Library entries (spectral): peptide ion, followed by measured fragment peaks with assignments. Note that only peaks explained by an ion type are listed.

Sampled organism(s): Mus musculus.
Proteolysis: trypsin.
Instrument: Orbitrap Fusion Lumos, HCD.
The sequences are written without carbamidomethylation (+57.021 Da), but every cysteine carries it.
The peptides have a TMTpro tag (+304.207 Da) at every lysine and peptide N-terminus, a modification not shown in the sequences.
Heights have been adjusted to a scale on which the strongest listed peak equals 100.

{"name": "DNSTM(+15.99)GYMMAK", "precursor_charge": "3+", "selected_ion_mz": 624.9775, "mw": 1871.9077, "mz_array": [522.358,451.320,136.076,653.399,926.422,722.365,784.439,704.354,534.285,621.317,1089.480,205.064,869.399,305.215,862.424,104.053,193.097,420.242,1061.488,1025.486,235.094,368.128,603.306,694.371,1004.532,177.070,1220.526,805.404,593.321,306.112,263.088,908.412,221.092], "intensity_array": [100,78,74,65,65,40,38,33,18,18,17,15,15,14,13,13,12,9,9,7,7,6,6,6,5,5,4,4,3,3,3,3,3], "ion": ["y2","y1","immonium Y","y3","b6","b4","y4","b4-H2O","b2","b3","b7","int. M(+15.99)G","b5","intact tag","b6-CH4SO","immonium M","int. GY-CO","b1","a7","b7-CH4SO","int. MM-CO","int. M(+15.99)GY","b3-H2O","a4","y6","int. M(+15.99)G-CO","b8","b5-CH4SO","a3","int. TM(+15.99)G","int. MM","b6-H2O","int. GY"]}
Chance of being right: 99%

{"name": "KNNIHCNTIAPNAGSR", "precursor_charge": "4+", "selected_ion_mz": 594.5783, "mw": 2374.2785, "mz_array": [601.307,539.848,672.344,483.306,497.279,785.428,608.378,110.071,1000.520,530.962,1160.549,886.475,459.265,405.920,301.157,504.254,175.119,584.280,390.210,426.284,275.081,212.103,376.129,1297.604,358.119,487.227,745.416,795.938,983.496,655.319,283.141,319.173,590.324,1143.527,298.097,369.262,649.307,688.393,654.333,1078.688,590.574,292.644,982.511,592.337,888.000], "intensity_array": [100,91,84,76,40,40,40,36,24,22,20,19,16,16,15,13,11,10,10,8,7,7,7,7,6,6,6,6,6,5,5,5,5,5,5,5,4,4,4,3,3,3,3,3,3], "ion": ["y6","b4++","y7","b3++","b7+++","y8","b5++","immonium H","y10","b8+++","y11","y9","b6+++","b5+++","y6++","y5","y1","y6-NH3","y4","b2++","int. CN","int. PN","int. CNT","y12","int. CNT-H2O","y5-NH3","b7++","b8++","y10-NH3","y7-NH3","int. APN","y3","prec-NH3++++","y11-NH3","int. HC","b1++","y12++","b6++","y7-H2O","b4","prec-NH3++++ isotope","y6-NH3++","y10-H2O","b10+++","b10++"]}
Chance of being right: 99%

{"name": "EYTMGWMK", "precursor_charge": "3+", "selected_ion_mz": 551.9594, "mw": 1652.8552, "mz_array": [159.092,451.320,582.361,886.432,698.369,680.359,597.322,434.258,829.410,104.053,244.108,216.113,305.215,825.463,376.210,136.076,768.441,1044.517,801.416,670.373,811.400,569.327,1072.511,406.263,291.684,375.149,868.424,189.069,434.289], "intensity_array": [100,96,83,73,53,26,25,24,23,22,15,14,11,11,6,6,6,6,6,6,5,4,4,3,2,2,2,1,1], "ion": ["immonium W","y1","y2","b5","b3","b3-H2O","b2","b1","b4","immonium M","int. GW","int. GW-CO","intact tag","y4","y3-NH3++","immonium Y","y3","a6","a4","a3","b4-H2O","a2","b6","a1","y2++","int. MGW","b5-H2O","int. MG","y1-NH3"]}
Chance of being right: 99%